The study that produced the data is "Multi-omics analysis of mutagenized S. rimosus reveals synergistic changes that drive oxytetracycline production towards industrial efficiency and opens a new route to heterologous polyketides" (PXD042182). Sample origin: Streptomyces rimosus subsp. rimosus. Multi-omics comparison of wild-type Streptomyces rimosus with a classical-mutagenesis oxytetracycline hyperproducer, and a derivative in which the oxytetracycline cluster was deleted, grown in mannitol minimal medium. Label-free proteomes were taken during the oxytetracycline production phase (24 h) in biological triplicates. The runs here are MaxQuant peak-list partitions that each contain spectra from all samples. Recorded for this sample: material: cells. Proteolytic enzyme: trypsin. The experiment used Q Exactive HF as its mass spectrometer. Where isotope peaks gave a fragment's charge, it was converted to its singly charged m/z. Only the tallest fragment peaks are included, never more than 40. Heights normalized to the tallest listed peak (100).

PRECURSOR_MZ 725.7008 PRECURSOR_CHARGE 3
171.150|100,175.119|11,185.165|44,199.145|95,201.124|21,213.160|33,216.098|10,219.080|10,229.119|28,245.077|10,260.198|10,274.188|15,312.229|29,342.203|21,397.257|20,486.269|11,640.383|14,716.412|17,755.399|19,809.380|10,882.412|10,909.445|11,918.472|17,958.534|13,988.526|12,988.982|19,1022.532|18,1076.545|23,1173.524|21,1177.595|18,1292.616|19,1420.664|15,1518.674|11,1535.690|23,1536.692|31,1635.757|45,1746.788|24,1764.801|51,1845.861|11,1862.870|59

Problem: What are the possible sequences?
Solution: VVIVEVDEDTSAYDKN[Deamidated]HIK
Assignment confidence: 90%

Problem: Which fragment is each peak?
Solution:
a2: 171.15
int(VI-CO): 185.17
b2: 199.15
int(VE-CO): 201.12
int(VI): 213.16
int(VE): 229.12
int(DE): 245.08
y2: 260.20
b3: 312.23
int(IVE): 342.20
y3: 397.26
y5: 640.38
y6: 755.40
y14-H2O^2: 809.38
y7: 918.47
y17^2: 988.98
y9: 1076.55
y10: 1177.60
y11: 1292.62
y13-H2O: 1518.67
y13: 1536.69
y14: 1635.76
y15-H2O: 1746.79
y15: 1764.80
y16-H2O: 1845.86

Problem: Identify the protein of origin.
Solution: Sulfurtransferase (SRIMR7_16605, A0ABY3Z0J4), residues 22 to 40.

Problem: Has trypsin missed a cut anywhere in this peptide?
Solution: 1 missed, following K15.

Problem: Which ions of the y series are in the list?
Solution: y2, y3, y5, y6, y7, y9, y10, y11, y13, y14, y15 and y17.